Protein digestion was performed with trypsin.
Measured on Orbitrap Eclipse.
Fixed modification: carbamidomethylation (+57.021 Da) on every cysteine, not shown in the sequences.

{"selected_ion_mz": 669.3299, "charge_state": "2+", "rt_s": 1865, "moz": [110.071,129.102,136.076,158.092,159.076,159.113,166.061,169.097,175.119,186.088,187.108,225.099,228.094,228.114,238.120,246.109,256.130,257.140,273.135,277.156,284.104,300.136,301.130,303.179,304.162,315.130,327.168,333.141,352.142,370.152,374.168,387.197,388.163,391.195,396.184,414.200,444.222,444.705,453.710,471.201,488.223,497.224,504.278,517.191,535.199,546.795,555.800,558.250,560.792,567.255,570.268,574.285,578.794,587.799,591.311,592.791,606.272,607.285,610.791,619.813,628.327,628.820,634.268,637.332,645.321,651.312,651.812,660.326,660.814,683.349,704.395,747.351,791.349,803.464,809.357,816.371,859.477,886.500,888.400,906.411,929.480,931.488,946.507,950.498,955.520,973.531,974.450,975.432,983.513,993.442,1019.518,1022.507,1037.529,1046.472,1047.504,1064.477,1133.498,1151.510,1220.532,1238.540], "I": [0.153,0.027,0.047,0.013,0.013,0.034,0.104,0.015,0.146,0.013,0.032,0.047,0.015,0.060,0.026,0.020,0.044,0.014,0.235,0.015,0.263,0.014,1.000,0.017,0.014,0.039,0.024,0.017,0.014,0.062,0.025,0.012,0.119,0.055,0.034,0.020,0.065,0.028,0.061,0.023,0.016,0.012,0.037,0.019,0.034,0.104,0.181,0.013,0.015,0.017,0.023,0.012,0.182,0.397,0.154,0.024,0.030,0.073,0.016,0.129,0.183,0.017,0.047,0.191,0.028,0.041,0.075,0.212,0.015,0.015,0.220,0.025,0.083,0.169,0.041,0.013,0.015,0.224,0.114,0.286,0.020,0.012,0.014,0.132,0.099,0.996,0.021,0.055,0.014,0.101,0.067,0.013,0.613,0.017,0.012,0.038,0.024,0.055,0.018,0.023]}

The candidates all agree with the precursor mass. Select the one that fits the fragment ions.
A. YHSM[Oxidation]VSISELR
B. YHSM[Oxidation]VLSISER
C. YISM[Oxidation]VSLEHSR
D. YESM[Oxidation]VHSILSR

B (YHSM[Oxidation]VLSISER). For the b and y ions, the match counts are 11 for A, 15 for B, 3 for C and 2 for D.

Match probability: 99%
Fragment matches:
mz,ion
175.12,y1
304.16,y2
391.20,y3
504.28,y4
591.31,y5
704.40,y6
803.46,y7
950.50,y8
1037.53,y9
587.80,y10^2
301.13,b2
388.16,b3
535.20,b4
634.27,b5
747.35,b6
158.09,y1-17
374.17,y3-17
574.29,y5-17
886.50,y8-64
973.53,y9-64
1019.52,y9-18
555.80,y10-64^2
578.79,y10-18^2
370.15,b3-18
471.20,b4-64
517.19,b4-18
570.27,b5-64
683.35,b6-64
816.37,b7-18
273.14,a2
606.27,a5
637.33,p-64^2
660.33,p-18^2
660.81,p-17^2
225.10,internal HS
110.07,immonium H
136.08,immonium Y